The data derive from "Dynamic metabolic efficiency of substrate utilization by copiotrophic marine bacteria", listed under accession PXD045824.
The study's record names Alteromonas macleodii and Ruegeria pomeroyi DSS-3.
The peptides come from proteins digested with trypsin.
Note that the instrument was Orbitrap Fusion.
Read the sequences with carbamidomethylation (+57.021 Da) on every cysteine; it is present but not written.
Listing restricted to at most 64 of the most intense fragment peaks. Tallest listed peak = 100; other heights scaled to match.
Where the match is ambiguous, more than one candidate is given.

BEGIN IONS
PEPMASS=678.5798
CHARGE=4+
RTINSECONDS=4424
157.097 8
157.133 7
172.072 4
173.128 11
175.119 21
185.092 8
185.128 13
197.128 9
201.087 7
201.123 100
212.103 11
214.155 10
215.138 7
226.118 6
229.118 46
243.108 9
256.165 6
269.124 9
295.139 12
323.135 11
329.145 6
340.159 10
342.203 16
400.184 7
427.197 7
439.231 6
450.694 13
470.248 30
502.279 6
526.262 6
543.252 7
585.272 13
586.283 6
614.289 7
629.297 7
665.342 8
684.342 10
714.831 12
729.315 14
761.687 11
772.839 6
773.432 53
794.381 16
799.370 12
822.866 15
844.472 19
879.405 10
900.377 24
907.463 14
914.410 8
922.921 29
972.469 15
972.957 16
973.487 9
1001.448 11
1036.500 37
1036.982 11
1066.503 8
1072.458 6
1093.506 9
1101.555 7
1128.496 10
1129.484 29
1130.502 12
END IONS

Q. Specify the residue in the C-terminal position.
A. The residue is arginine (R).

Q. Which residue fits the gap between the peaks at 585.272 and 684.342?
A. The spacing comes out at 99.070. That corresponds to valine (V), residue mass 99.068.

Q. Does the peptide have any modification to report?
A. Negative.

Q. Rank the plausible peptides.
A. DIISPNGAVSITDGNKGASDDVDGHTR
Match confidence: secure

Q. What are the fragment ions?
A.
mz,ion
157.097,internal-SP-CO
172.072,internal-NG
175.119,y1
185.092,internal-SP
197.128,internal-IT-H2O
201.123,a2
212.103,internal-PN
215.138,internal-IT
229.118,b2
243.108,internal-NGA
269.124,internal-PNG
340.159,internal-PNGA
342.203,b3
400.184,y7 2+
439.231,internal-PNGAV
470.248,y4
526.262,internal-PNGAVS
585.272,y5
629.297,y12 2+
684.342,y6
714.831,y14 2+
761.687,y23 3+
799.370,y7
822.866,y16 2+
879.405,y17 2+
914.410,y8
922.921,y18 2+
972.469,y19 2+
1036.500,y21 2+
1072.458,y10
1093.506,y22 2+
1129.484,y11
Probable co-eluting peptide: DRAAEADNGVEIEYHAFK [z=3] - y4 502.279, b5 543.252, b6 614.289, y5 665.342, b7 729.315, y6 794.381, b9 900.377, y7 907.463, b11 1128.496